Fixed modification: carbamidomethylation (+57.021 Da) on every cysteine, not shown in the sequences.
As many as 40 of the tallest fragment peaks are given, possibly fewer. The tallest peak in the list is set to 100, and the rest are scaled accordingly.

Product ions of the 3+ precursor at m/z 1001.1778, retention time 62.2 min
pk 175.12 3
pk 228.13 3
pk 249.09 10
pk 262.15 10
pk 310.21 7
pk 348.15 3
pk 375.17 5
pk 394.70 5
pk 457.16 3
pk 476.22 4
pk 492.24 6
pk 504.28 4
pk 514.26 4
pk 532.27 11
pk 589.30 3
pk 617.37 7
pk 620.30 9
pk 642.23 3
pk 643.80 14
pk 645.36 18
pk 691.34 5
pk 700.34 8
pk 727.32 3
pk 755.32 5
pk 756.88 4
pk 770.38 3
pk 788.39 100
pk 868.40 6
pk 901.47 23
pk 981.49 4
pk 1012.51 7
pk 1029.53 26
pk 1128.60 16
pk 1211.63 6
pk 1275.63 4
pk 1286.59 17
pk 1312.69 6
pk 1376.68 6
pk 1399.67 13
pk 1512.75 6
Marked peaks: y1 175.12; y2 262.15; y4 492.24; y6 620.30; y7 691.34; y8 788.39; y8^2 394.70; y9 901.47; y10 1029.53; y11 1128.60; y12 1275.63; y13 1376.68; b5 532.27; b6 645.36; b12 1286.59; b13 1399.67; b14 1512.75; y8-18 770.38; y10-17 1012.51; y12-64 1211.63; y13-64 1312.69; b5-18 514.26; a5 504.28; a6 617.37; internal-VQ 228.13; internal-TM[Oxidation] 249.09; internal-M[Oxidation]VQ 375.17; internal-PDED 457.16; internal-TM[Oxidation]VQ 476.22; internal-PDEDQG 642.23
Peptide call: LPSSFLPDEDQGILLTM[Oxidation]VQLPAGATESR (firm, 99%)
PTMs: oxidation on M17
Calculated mass: 3000.5114 Da
Precursor error: +0.1 ppm
Explained intensity: 85%
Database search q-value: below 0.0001
Precursor neutral mass: 3000.512 Da
Residues whose order the peaks leave open: L1-F5, P7-G12, G23-A24, T25-E26

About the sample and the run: Enzyme used for proteolysis: trypsin. Data were collected with HCD fragmentation on Q Exactive.